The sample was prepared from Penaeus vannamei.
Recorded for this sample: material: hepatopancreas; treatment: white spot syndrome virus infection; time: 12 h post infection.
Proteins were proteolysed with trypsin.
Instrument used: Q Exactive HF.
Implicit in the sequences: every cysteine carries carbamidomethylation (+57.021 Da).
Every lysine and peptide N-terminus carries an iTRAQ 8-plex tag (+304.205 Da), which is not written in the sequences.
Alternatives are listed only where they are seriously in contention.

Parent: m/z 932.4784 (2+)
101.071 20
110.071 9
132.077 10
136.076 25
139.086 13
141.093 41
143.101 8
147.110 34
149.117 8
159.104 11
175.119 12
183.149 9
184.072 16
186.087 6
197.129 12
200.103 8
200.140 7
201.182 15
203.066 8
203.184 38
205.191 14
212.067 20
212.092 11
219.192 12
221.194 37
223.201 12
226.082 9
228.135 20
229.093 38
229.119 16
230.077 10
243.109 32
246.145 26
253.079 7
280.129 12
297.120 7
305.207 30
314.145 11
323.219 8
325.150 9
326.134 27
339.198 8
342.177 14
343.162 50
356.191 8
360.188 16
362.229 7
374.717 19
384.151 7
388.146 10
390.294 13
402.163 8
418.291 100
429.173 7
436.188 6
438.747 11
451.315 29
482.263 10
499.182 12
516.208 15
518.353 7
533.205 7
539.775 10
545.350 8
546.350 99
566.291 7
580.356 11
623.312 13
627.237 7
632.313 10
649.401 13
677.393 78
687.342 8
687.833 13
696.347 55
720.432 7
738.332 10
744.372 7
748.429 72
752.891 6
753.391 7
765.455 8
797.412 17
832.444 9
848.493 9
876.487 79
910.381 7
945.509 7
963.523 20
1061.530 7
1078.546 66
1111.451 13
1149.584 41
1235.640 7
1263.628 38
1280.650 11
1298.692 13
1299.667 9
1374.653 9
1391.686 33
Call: LQMAQSDANQINNL, 99%
Modifications: only the fixed ones; Formula: C70[13C]7H130N23[15N]O27S; Calculated monoisotopic mass: 1862.9463 Da; Precursor mass error: -2.2 ppm; Cleavages seen: 12 of 13; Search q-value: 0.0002; Measured neutral mass: 1862.942 Da; Cleavage: one end was not made by the enzyme
Interpreted peaks:
y2: 246.145
y3: 360.188
b1: 418.291
b2: 546.350
b3: 677.393
b4: 748.429
b5: 876.487
b6: 963.523
b7: 1078.546
b8: 1149.584
b9: 1263.628
b10: 1391.686
y2-H2O: 228.135
y2-NH3: 229.119
y3-H2O: 342.177
y3-NH3: 343.162
b6-H2O: 945.509
b7-NH3: 1061.530
b10-NH3: 1374.653
a1: 390.294
a2: 518.353
a3: 649.401
a4: 720.432
a5: 848.493
int AN: 186.087
int AQ: 200.103
int SD: 203.066
int NN: 229.093
int NQ: 243.109
int ANQ: 314.145
int NQI: 356.191
int SDAN: 388.146
int AQSD: 402.163
int DANQ: 429.173
immonium Q: 101.071